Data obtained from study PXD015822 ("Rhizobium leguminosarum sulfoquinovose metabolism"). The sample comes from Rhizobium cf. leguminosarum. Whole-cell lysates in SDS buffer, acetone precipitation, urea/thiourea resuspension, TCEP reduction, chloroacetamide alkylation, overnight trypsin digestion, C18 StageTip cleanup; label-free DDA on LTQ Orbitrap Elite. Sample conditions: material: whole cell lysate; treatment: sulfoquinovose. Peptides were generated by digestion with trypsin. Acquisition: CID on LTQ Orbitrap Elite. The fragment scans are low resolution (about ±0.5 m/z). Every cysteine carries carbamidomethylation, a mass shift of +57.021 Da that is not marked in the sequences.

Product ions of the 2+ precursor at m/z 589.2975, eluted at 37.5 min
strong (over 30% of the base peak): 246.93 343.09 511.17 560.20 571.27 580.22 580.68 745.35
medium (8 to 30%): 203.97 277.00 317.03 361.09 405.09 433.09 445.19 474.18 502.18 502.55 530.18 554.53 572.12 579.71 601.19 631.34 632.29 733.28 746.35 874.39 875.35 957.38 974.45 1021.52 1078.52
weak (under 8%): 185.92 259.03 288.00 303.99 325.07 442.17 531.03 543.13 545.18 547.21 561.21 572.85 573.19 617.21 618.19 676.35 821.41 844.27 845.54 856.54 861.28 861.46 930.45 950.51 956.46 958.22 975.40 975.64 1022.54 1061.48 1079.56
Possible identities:
1) VGFENADQIGK | 99%
Calculated mass: 1176.5775 Da; Precursor error: +2.5 ppm; Bonds covered: 9 of 10; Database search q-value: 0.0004; Observed mass: 1176.580 Da
Identified fragments:
203.97 → y2
303.99 → b3
317.03 → y3
405.09 → a4
433.09 → b4
445.19 → y4
511.17 → y9 2+
530.18 → b5-NH3
543.13 → y5-NH3
547.21 → b5
560.20 → y5
561.21 → y5 iso1
580.22 → parent-H2O 2+
601.19 → b6-NH3
618.19 → b6
631.34 → y6
632.29 → y6 iso1
733.28 → b7
745.35 → y7
746.35 → y7 iso1
844.27 → b8-NH3
861.46 → b8
874.39 → y8
875.35 → y8 iso1
956.46 → b9-H2O
957.38 → b9-NH3
958.22 → b9-NH3 iso1
974.45 → b9
975.40 → b9 iso1
1021.52 → y9
1022.54 → y9 iso1
1061.48 → y10-NH3
1078.52 → y10
1079.56 → y10 iso1